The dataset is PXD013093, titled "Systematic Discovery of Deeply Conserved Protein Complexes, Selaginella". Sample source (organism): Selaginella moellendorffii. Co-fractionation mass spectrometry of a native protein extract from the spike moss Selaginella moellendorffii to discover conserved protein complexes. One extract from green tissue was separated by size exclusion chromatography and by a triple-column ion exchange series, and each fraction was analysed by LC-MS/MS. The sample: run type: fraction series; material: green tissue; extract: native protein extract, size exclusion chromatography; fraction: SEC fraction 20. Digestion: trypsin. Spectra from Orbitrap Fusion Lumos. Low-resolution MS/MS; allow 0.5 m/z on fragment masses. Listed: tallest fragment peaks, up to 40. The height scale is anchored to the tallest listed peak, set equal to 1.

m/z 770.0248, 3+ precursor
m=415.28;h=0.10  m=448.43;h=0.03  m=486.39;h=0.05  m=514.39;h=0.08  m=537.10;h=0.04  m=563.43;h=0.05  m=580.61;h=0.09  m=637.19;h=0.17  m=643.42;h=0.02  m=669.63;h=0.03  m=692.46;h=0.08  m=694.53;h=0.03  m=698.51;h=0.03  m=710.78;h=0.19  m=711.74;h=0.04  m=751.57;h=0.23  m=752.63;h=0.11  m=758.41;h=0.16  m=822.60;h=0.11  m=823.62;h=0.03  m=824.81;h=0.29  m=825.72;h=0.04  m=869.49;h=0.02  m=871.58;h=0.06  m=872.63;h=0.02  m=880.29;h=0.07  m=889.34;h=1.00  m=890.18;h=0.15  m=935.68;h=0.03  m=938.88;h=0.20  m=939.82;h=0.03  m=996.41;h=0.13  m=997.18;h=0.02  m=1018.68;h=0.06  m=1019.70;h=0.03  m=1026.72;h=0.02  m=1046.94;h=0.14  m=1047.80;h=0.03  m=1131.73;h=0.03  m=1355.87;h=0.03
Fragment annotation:
- 448.43: y(4)
- 563.43: y(5) +D
- 694.53: y(6) +M
- 751.57: y(7) +G
- 822.60: y(8) +A
- 935.68: y(9) +I
- 537.10: y(10)++ +H
- 580.61: y(11)++ +S
- 637.19: y(12)++ +I
- 710.78: y(13)++ +F
- 824.81: y(15)++ +DL
- 889.34: y(16)++ +E
- 938.88: y(17)++ +V
- 996.41: y(18)++ +D
- 1046.94: y(19)++ +T
- 880.29: y(16)-H2O++
- 415.28: b(4)-H2O
- 514.39: b(5)-H2O
- 643.42: b(6)-H2O
- 871.58: b(8)-H2O
- 1018.68: b(9)-H2O
- 1131.73: b(10)-H2O
- 1355.87: b(12)-H2O
- 752.63: y(7) iso1
- 823.62: y(8) iso1
- 872.63: b(8)-H2O iso1
- 1019.70: b(9)-H2O iso1
Rank 1: ESTDVEDLFISHIAGMDAMAR
How sure: 0.99
Elemental formula: C97H154N26O35S2; Precursor mass error: +0.6 ppm; Explained intensity: 83%; Cleavages seen: 15 of 20; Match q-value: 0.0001; Measured neutral mass: 2307.053 Da